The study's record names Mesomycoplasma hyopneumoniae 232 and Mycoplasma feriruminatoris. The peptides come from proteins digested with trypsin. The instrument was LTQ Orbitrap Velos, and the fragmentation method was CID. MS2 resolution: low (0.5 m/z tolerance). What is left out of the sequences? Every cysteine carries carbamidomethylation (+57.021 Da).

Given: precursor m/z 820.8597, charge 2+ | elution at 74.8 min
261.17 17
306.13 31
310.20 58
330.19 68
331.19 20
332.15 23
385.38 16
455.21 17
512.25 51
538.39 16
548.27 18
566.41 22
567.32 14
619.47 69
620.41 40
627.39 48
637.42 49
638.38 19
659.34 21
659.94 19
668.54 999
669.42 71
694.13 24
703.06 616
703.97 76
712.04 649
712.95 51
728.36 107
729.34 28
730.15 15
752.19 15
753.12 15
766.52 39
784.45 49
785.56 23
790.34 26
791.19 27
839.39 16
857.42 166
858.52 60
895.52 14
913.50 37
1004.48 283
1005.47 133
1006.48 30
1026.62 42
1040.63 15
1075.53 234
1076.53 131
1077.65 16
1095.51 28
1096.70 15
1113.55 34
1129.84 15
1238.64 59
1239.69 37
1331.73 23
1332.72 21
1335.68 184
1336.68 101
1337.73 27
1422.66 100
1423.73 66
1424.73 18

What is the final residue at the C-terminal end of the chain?
K, that is, lysine.

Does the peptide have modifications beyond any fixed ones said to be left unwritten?
No modifications to list.

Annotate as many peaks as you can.
y_11++ (668.54), y_12++ (712.04), y_12-H2O++ (703.06), y_8+ (1004.48), y_9+ (1075.53), y_11+ (1335.68), y_7+ (857.42), y_8+ M+1 (1005.47), y_9+ M+1 (1076.53), y_6+ (728.36), y_11+ M+1 (1336.68), y_12+ (1422.66), b_6-H2O+ (619.47), y_12+ M+1 (1423.73), y_7+ M+1 (858.52), y_10+ (1238.64), y_2+ (310.20), y_4+ (512.25), b_6+ (637.42), b_7+ (784.45), y_5+ (627.39), b_7-H2O+ (766.52), b_8+ (913.50), y_10+ M+1 (1239.69), b_3+ (306.13), y_6+ M+1 (729.34), b_12+ (1331.73), b_5+ (566.41), y_11-H2O++ (659.34), b_12+ M+1 (1332.72), b_6+ M+1 (638.38), b_5-H2O+ (548.27), y_7-H2O+ (839.39)

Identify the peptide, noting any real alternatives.
AFSPYAFETDSDYK
Match probability: 0.99

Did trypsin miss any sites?
No, none.

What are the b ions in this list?
b3, b5, b6, b7, b8 and b12.